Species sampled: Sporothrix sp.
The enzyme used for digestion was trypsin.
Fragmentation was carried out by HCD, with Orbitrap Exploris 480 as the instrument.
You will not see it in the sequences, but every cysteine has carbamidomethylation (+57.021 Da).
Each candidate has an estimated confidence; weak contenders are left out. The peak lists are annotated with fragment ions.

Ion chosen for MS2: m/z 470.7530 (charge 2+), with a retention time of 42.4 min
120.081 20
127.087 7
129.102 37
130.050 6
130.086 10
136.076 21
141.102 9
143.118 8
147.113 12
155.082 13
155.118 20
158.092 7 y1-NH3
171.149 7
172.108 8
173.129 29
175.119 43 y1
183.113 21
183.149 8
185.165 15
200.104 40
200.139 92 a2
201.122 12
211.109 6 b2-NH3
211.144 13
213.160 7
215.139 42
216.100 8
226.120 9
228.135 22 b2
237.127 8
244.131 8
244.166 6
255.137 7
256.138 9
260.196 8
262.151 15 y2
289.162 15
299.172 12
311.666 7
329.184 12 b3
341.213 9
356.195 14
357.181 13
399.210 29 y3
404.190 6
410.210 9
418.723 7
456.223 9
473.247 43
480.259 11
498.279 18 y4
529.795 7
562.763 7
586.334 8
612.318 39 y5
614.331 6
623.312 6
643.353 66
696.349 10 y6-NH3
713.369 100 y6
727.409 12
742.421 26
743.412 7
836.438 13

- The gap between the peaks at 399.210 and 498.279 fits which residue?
  With a residue mass of 99.068, valine (V) matches the gap of 99.069.

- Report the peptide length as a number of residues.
  A total of 8 residues.

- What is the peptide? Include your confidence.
  NLTNVHSR, near certain

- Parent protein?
  Ribosomal eL28/Mak16 domain-containing protein (SEUCBS140593_010083, A0ABP0CZX8, Sporothrix eucalyptigena), residues 39 to 46; number of other genes with the same peptide: 2.